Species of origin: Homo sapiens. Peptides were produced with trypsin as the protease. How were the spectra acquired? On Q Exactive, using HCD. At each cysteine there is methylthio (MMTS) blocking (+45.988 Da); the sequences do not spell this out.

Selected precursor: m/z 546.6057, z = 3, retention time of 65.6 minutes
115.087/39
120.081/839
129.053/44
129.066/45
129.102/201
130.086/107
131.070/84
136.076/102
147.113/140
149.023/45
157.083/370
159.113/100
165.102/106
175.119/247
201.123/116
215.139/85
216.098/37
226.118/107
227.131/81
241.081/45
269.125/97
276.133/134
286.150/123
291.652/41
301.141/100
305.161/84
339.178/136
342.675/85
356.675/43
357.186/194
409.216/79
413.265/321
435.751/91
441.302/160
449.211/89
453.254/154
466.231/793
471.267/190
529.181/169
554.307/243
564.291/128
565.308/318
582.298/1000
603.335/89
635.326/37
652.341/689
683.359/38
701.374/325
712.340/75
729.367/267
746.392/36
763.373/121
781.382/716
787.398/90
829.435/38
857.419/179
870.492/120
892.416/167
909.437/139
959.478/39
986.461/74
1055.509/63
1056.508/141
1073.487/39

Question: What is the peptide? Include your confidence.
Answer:
1) ERAPQFQESVGSFR (almost certain)

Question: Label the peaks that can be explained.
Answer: b5 at 582.30 | immonium F at 120.08 | y7 at 781.38 | y6 at 652.34 | a6 at 701.37 | y5 at 565.31 | b6 at 729.37 | y1 at 175.12 | b3 at 357.19 | b7 at 857.42 | y8-NH3 at 892.42 | internal RAPQ at 453.25 | y9 at 1056.51 | y8 at 909.44 | b3-H2O at 339.18 | internal QF at 276.13 | b5-H2O at 564.29 | b2 at 286.15 | y7-H2O at 763.37 | internal PQ at 226.12 | b2-NH3 at 269.13 | y4-NH3 at 449.21 | y2-NH3 at 305.16 | y3 at 409.22 | b6-NH3 at 712.34 | b8 at 986.46 | b6-NH3²⁺ at 356.68 | b5²⁺ at 291.65 | b9 at 1073.49 | a7 at 829.44

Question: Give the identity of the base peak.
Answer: The ion b5 accounts for m/z 582.298: the first 5 residues (ERAPQ), charge 1+.

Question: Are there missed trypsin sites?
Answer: 1, namely after R2.

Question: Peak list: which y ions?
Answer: y1, y3, y5, y6, y7, y8 and y9.